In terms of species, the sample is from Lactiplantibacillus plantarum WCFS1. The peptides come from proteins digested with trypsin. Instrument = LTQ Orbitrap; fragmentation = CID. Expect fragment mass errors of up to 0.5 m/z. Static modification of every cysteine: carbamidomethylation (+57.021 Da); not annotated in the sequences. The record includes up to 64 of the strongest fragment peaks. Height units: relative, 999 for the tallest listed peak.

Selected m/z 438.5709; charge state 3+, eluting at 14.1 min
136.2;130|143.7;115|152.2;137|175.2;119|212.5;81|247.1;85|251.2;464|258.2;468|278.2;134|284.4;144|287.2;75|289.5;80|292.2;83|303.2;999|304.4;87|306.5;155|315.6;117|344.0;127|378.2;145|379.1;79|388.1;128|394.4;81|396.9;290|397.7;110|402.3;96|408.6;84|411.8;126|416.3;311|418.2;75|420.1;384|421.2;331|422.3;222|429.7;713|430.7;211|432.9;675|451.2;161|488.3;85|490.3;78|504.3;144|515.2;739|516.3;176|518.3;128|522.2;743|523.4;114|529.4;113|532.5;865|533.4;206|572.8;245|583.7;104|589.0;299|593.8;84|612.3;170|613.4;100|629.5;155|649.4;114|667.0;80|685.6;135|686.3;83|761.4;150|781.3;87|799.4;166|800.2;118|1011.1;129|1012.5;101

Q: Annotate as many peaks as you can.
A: 175.2 y1 | 303.2 y2 | 152.2 y2(2+) | 418.2 y3 | 515.2 y4 | 258.2 y4(2+) | 396.9 y6(2+) | 532.5 y9(2+) | 589.0 y10(2+) | 251.2 b2 | 451.2 b4 | 522.2 b5 | 799.4 b7 | 612.3 y5-NH3 | 504.3 b5-H2O | 781.3 b7-H2O | 136.2 imm Y | 516.3 y4 iso1 | 523.4 b5 iso1

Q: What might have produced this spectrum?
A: HLTVAYNPDKR (prob. 99%)

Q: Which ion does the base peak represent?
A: m/z 303.2: y2, the last 2 residues (KR), charge 1+.

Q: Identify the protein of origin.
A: Cell surface protein, CscB family (lp_3412, F9UU91), residues 103 to 113.

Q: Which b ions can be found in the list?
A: b2, b4, b5 and b7.